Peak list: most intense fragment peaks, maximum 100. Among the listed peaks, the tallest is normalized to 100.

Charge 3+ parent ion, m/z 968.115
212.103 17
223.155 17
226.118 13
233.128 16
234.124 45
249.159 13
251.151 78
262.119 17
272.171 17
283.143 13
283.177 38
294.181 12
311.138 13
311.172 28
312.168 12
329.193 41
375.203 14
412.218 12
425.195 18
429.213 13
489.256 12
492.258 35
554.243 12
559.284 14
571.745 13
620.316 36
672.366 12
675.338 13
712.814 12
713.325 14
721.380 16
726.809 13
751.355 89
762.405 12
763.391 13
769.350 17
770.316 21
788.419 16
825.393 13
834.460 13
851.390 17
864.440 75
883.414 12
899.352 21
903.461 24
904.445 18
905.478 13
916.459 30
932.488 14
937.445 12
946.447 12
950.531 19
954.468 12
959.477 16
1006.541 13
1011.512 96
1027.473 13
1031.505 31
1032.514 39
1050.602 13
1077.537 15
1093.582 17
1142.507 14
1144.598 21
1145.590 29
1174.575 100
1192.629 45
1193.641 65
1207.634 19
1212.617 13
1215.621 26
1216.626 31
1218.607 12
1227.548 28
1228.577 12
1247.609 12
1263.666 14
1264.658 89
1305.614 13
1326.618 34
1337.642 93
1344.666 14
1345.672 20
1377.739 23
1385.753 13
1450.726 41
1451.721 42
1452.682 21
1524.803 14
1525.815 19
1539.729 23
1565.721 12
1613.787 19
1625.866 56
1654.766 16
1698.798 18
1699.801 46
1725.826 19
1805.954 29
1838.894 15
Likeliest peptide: IHC(pam)ETDEKDFYLYYFLMQYPGR (firm, 99%)
Mods: propionamide on C3
Calculated monoisotopic mass: 2901.3142 Da
Explained intensity: 35%
Bonds covered: 16 of 21
Measured neutral mass: 2901.323 Da
Order not shown by the fragments: I1-H2, T5-D6, K8-D9, P20-R22
Matched peaks: 329.193 (y3); 492.258 (y4); 620.316 (y5); 751.355 (y6); 864.440 (y7); 1011.512 (y8); 1174.575 (y9); 1337.642 (y10); 1450.726 (y11); 1613.787 (y12); 251.151 (b2); 425.195 (b3); 554.243 (b4); 770.316 (b6); 899.352 (b7); 571.745 (b9(2+)); 726.809 (b11(2+)); 312.168 (y3-17); 223.155 (a2); 1451.721 (y11 iso1)

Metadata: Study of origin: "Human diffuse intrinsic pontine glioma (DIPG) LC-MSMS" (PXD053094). The material is from Homo sapiens. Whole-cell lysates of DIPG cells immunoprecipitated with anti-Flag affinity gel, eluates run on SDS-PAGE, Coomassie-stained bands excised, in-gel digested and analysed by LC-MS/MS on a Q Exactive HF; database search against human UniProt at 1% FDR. Sample details: material: anti-Flag immunoprecipitate from whole-cell lysate; extract: Flag affinity pull-down, SDS-PAGE gel bands. Digest: trypsin. Acquisition details: instrument Q Exactive HF, fragmentation HCD.